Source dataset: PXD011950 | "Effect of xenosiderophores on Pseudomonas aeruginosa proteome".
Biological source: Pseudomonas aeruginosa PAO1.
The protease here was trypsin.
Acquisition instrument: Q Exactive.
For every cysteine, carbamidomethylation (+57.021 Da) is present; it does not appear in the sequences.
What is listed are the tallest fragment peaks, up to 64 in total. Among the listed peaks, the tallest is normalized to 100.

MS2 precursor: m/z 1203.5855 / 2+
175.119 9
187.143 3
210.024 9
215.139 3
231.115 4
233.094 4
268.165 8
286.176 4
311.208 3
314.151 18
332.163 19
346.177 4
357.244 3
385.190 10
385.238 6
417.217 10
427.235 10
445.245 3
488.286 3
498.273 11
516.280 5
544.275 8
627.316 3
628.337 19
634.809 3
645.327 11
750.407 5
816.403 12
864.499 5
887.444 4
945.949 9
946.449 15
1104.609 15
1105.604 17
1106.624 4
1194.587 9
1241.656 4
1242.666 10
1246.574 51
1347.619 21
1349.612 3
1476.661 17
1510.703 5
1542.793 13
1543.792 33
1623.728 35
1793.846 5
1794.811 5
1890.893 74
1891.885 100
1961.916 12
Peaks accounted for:
175.119  y1+
628.337  y5+
816.403  y7+
887.444  y8+
1246.574  y11+
1347.619  y12+
1476.661  y13+
1623.728  y14+
1793.846  y16+
1890.893  y17+
945.949  y17++
1961.916  y18+
231.115  b2+
332.163  b3+
445.245  b4+
516.280  b5+
314.151  b3-H2O+
427.235  b4-H2O+
498.273  b5-H2O+
488.286  a5+
1194.587  prec-H2O++
187.143  internal TI-CO
215.139  internal TI
233.094  internal MT
268.165  internal PGI
286.176  internal TIA
346.177  internal MTI
417.217  internal MTIA
544.275  internal PGIFE
645.327  internal PGIFET
946.449  y17++ isotope
1891.885  y17+ isotope
Peptide call: VMTIAPGIFETPMMAGMPQEVR
Chance of being right: 99%
Modified residues: none
Elemental formula: C105H172N26O30S4
Error: -2.1 ppm
Protein: Probable short-chain dehydrogenase (PA2554, Q9I0T0)
Protein positions: 186-207
Taxon: Pseudomonas aeruginosa
Precursor neutral mass: 2405.156 Da
Order not fixed by the main ion series: V1-M2, G7-I8, P12-M14, G16-M17, P18-V21